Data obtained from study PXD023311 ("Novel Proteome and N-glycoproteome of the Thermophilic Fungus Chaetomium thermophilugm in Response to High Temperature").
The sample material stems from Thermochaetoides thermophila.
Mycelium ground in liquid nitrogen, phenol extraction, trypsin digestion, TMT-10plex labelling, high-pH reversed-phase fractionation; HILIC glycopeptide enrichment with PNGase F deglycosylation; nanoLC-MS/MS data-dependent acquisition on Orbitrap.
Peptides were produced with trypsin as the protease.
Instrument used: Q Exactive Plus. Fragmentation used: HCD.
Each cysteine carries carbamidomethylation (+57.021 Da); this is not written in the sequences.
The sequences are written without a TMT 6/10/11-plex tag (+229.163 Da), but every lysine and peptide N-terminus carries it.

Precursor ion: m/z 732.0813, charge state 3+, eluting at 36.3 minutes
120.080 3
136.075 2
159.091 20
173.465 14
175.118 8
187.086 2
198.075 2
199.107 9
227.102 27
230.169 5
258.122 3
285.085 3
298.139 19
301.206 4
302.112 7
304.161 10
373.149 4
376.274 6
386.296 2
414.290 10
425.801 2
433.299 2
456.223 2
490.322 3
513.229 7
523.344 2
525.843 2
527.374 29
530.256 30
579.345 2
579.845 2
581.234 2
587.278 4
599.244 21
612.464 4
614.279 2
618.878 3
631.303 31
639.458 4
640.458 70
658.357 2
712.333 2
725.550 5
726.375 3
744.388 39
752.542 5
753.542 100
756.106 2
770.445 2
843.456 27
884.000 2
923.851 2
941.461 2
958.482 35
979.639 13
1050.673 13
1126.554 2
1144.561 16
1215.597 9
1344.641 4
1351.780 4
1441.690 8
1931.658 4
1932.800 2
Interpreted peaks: 175.118 (y1), 304.161 (y2), 530.256 (y4), 631.303 (y5), 744.388 (y6), 843.456 (y7), 958.482 (y8), 1144.561 (y9), 1215.597 (y10), 1344.641 (y11), 1441.690 (y12), 301.206 (b1), 414.290 (b2), 527.374 (b3), 640.458 (b4), 753.542 (b5), 979.639 (b7), 1050.673 (b8), 1351.780 (b10), 513.229 (y4-NH3), 614.279 (y5-NH3), 726.375 (y6-H2O), 941.461 (y8-NH3), 1126.554 (y9-H2O), 386.296 (a2), 612.464 (a4), 725.550 (a5), 199.107 (int(TP)), 227.102 (int(PE)), 258.122 (int(AW)), 298.139 (int(PEA)), 302.112 (int(WD)), 373.149 (int(AWD)), 599.244 (int(PEAWD)), 159.091 (immonium W), 230.169 (cleaved tag)
Best candidate: AILLLPEAWDVLTPEER (0.99)
Modifications: only the fixed ones | Mass error: -1.2 ppm | Intensity explained: 88% | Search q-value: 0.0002 | From protein: ASX DEUBAD domain-containing protein (CTHT_0028260, G0S7I5) | Protein positions: 148-164 | Taxon: Chaetomium thermophilum | Measured neutral mass: 2193.222 Da | Residues the ladder does not order: P14-E15